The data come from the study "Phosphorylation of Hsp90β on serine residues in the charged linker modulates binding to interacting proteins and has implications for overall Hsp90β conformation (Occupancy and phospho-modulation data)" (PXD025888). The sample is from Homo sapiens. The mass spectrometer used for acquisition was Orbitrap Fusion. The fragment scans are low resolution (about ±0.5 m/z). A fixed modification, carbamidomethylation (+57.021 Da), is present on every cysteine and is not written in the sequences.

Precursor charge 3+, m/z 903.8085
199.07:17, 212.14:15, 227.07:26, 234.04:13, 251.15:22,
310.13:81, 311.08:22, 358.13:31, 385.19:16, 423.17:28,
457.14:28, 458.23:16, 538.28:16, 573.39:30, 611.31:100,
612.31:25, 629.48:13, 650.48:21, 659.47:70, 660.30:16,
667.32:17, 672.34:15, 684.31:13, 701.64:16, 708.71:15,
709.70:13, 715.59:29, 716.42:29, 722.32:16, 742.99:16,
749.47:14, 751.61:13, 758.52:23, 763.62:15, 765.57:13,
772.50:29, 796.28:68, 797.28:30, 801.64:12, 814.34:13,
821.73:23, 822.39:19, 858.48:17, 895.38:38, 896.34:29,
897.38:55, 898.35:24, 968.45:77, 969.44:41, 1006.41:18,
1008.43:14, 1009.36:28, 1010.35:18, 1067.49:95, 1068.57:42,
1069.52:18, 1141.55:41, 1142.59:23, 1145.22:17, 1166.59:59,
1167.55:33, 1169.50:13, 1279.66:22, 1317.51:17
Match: TAHLDEEVNK[+8.0142]GDILVVATGQPEMVK[+8.0142]
Confidence: 0.99
Molecular formula: C104[13C]12H193N27[15N]4O40S
Calculated monoisotopic mass: 2708.4026 Da
Matched intensity: 62%
Cleavages seen: 15 of 24
Source protein: C-1-tetrahydrofolate synthase, cytoplasmic (MTHFD1, P11586)
Organism: Homo sapiens
Measured neutral mass: 2708.404 Da
Residues whose order the peaks leave open: T1-H3, E7-V8, G11-D12, T18-Q20, P21-E22, M23-K25
Fragment assignments:
* 611.31 = y5
* 1067.49 = y10
* 310.13 = b3
* 968.45 = y9
* 659.47 = b12²⁺
* 796.28 = b7 or y7
* 1166.59 = y11
* 897.38 = y8
* 1068.57 = y10 iso1
* 969.44 = y9 iso1
* 895.38 = b8
* 1167.55 = y11 iso1
* 573.39 = b10²⁺
* 772.50 = b14²⁺
* 423.17 = b4
* 1009.36 = b9
* 612.31 = y5 iso1
* 898.35 = y8 iso1
* 821.73 = b15²⁺
* 1279.66 = y12
* 650.48 = b12-H2O²⁺
* 1010.35 = b9 iso1
* 667.32 = b6
* 1317.51 = b12
* 385.19 = y3
* 538.28 = b5
* 722.32 = y6-NH3
* 212.14 = b4²⁺